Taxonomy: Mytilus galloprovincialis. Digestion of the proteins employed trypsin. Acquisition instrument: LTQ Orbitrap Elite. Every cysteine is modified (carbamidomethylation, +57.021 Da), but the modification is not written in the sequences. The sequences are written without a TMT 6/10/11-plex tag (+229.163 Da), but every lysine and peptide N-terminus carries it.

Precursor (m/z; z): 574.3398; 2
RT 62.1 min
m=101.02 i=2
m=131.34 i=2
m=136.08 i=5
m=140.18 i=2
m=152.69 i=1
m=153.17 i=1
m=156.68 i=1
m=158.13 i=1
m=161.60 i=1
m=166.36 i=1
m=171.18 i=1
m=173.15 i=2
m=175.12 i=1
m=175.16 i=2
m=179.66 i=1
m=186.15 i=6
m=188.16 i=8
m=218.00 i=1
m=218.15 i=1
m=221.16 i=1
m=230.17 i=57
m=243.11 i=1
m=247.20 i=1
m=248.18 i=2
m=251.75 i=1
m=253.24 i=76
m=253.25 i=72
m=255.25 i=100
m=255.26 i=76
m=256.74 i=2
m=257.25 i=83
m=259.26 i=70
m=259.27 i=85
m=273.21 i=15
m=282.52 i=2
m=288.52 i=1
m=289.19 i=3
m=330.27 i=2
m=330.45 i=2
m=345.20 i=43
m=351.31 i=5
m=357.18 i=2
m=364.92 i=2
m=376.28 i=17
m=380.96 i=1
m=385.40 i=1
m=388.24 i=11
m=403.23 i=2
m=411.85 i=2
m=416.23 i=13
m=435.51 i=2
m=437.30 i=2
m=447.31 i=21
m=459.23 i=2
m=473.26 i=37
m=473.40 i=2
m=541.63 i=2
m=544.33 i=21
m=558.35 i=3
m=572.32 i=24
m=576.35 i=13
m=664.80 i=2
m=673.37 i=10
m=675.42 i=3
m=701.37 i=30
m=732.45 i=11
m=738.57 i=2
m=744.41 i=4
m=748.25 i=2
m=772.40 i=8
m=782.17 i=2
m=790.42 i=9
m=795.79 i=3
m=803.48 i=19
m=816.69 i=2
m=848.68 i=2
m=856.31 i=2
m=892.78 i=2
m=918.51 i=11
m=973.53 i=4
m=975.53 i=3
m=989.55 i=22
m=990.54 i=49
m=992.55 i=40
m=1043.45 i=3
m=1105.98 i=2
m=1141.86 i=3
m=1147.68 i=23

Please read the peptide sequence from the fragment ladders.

Neutral precursor mass: 1146.665 Da, from m/z 574.3398 at charge 2+.

The y series goes from the C-terminus, and its starting value is water plus a proton (19.018):
y1 376.28: +357.26 = K(+229.16)
y2 447.31: +71.03 = A
y3 576.35: +129.04 = E
y4 675.42: +99.07 = V
y5 732.45: +57.03 = G
y6 803.48: +71.03 = A
Final y -> MH+: 344.19 = D with the terminal +229.16

b ions, from the N-terminus, starting at a proton (1.007):
b1 345.20: +344.19 = D with the terminal +229.16
b2 416.23: +71.03 = A
b3 473.26: +57.03 = G
b4 572.32: +99.06 = V
b5 701.37: +129.05 = E
b6 772.40: +71.03 = A
Last b -> MH+ - H2O (whole peptide): 357.26 = K(+229.16)

matched_peptide = DAGVEAK; calculated_mass = 1146.665 Da.

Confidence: 99%
Annotated peaks:
230.17 cleaved tag
345.20 b1
357.18 AGVE internal
376.28 y1
388.24 a2
416.23 b2
447.31 y2
473.26 b3
544.33 a4
558.35 y3-H2O
572.32 b4
576.35 y3
673.37 a5
675.42 y4
701.37 b5
732.45 y5
744.41 a6
772.40 b6
803.48 y6
1147.68 prec